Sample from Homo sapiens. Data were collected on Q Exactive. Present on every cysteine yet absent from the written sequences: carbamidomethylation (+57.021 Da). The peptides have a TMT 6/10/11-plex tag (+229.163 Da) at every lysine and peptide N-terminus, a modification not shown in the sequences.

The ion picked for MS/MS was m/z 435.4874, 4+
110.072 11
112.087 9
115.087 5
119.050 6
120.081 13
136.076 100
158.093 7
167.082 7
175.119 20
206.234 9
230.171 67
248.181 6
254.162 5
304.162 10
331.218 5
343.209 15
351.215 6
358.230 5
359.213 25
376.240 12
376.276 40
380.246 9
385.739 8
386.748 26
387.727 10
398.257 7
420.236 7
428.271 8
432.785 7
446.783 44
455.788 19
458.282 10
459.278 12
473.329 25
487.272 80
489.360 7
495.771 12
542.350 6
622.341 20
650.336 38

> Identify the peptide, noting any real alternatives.
EQYVPPRS[Phospho]PK (0.99)

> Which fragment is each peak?
imm(R-NH3) = 112.09 | imm(Y) = 136.08 | whole tag = 230.17 | int(PR) = 254.16 | a1 = 331.22 | int(PPR) = 351.22 | b1 = 359.21 | y1 = 376.28 | y5-H3PO4^2+ = 398.26 | y6-H3PO4^2+ = 446.78 | a2 = 459.28 | y2 = 473.33 | b2 = 487.27 | y6^2+ = 495.77 | y3-H3PO4 = 542.35 | a3 = 622.34 | b3 = 650.34